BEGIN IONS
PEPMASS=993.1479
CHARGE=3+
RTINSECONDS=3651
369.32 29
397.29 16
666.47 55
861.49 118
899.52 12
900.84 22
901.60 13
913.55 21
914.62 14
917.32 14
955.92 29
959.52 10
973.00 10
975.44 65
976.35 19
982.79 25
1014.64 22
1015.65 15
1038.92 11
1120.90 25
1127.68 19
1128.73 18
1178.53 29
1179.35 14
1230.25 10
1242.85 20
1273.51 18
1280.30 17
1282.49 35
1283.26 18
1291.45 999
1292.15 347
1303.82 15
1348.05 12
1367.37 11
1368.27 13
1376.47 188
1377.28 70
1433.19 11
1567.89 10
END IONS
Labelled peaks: no assignments
Match: unassigned

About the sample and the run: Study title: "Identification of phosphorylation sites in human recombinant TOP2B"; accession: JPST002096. The biological material was derived from Homo sapiens. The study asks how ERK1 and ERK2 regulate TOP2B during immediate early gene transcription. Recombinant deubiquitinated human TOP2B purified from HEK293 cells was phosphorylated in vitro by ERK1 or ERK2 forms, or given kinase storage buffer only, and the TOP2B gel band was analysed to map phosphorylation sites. Sample conditions: strain: HEK293 (protein source); material: recombinant deubiquitinated TOP2B protein, gel band; treatment: ERK2 kinase; method: nano C18 LC-MS/MS, LTQ-Orbitrap Velos Pro, CID top-10. The proteins were cleaved with trypsin. Precursor fragmentation: CID. Low-resolution MS/MS; allow 0.5 m/z on fragment masses.